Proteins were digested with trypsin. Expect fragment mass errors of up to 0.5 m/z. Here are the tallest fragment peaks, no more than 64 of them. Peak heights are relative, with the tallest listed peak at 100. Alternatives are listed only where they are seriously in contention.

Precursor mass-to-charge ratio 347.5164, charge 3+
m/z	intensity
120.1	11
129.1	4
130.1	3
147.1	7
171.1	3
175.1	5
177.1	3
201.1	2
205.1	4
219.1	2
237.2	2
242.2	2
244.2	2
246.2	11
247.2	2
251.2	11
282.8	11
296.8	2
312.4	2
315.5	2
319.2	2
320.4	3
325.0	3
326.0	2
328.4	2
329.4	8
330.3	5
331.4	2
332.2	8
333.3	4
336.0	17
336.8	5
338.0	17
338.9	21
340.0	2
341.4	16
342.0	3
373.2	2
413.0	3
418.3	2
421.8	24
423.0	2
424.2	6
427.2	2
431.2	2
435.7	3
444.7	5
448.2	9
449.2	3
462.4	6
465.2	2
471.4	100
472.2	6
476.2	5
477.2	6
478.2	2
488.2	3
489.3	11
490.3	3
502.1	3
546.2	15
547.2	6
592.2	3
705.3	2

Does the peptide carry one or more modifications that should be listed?
No, nothing to report.

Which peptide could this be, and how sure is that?
VVHIDESNK
How sure: very strong, 99%

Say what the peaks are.
147.1: y1
171.1: a2
282.8: b5 2+
336.0: b3
421.8: y7 2+
471.4: y8 2+
477.2: y4
478.2: y4 iso1
546.2: b5-H2O
547.2: b5-H2O iso1
592.2: y5
705.3: y6

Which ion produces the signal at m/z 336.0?
It is b3 at m/z 336.0: the first 3 residues (VVH), charge 1+.

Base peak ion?
At m/z 471.4: y8 2+, corresponding to the last 8 residues (VHIDESNK), charge 2+.

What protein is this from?
PH domain-containing protein (A0A8W8KKY0), residues 694 to 702 (shared; other genes: 4).